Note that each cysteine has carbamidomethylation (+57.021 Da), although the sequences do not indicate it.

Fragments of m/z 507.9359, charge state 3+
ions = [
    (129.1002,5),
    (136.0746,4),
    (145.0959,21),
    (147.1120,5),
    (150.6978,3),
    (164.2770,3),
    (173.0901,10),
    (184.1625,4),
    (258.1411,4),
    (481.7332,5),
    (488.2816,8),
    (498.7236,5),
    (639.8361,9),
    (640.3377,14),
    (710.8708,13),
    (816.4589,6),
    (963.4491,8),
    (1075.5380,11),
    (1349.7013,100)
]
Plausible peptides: {"TAASEREELFIQK": 0.90}
Modifications: none
Molecular formula: C66H108N18O23
Explained intensity: 70%
Measured neutral mass: 1520.786 Da
Matched peaks: y1-H2O (129.1002), a2 (145.0959), y1 (147.1120), b2 (173.0901), y2-NH3 (258.1411), y10 2+ (639.8361), y12 2+ (710.8708), y11 (1349.7013)

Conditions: The sample under study is from Drosophila melanogaster. Recorded for this sample: strain: S2 cells; material: nuclear extract; extract: immunoprecipitation eluate. The peptides result from digestion with trypsin. Analysis was carried out on Orbitrap Fusion Lumos.